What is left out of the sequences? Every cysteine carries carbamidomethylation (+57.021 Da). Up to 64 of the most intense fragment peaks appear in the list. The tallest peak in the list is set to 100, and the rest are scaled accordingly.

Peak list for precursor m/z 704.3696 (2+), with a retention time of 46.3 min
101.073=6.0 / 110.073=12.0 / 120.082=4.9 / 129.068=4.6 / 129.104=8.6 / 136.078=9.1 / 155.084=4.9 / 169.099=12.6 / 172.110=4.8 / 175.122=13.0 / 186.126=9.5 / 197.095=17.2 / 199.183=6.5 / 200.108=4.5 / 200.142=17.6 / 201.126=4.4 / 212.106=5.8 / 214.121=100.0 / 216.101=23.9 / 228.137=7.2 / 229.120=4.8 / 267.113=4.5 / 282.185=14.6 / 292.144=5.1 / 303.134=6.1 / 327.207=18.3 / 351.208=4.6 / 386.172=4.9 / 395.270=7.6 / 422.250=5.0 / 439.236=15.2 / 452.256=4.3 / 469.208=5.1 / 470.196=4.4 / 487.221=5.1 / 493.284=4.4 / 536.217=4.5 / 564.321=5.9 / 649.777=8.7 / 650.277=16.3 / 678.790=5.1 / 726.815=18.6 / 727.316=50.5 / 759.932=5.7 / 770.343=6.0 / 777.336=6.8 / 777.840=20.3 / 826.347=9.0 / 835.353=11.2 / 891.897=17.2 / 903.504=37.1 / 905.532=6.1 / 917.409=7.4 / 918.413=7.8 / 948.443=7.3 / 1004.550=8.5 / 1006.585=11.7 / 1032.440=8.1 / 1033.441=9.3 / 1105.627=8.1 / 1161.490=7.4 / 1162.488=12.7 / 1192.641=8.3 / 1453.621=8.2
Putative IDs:
#1 TNSTTPEIAAAFGK (high)
Formula: C61H98N16O22; Monoisotopic mass: 1406.7042 Da; Protein: GntR family transcriptional regulator (RAK27_10255, A0AAW9JUU5); Protein positions: 108-121; Measured neutral mass: 1406.725 Da; Order not shown by the fragments: T1-N2, P6-I8, F12-K14
Peaks accounted for: 120.082 immonium F, 129.104 y1-H2O, 186.126 y2-H2O, 216.101 b2, 303.134 b3, 351.208 y3, 386.172 b4-H2O, 422.250 y4, 452.256 y9++, 487.221 b5-H2O, 493.284 y5, 564.321 y6, 903.504 y9, 1004.550 y10, 1192.641 y12
Likely also present: VNILDTPGHEDFSEDTYR (3+, m/z 703.33): 175.122 y1, 214.121 b2, 327.207 b3, 439.236 y3, 770.343 y6, 917.409 y7, 1032.440 y8, 1161.490 y9

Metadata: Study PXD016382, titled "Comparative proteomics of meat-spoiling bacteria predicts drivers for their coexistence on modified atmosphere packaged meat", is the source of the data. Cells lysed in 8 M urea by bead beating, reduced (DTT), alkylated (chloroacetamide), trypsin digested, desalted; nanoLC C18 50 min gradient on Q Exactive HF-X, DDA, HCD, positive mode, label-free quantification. Conditions of this sample: material: bacterial cells; medium: meat simulation medium; time: exponential growth phase. Digestion was done with trypsin. Recorded with HCD fragmentation (instrument: Q Exactive HF-X).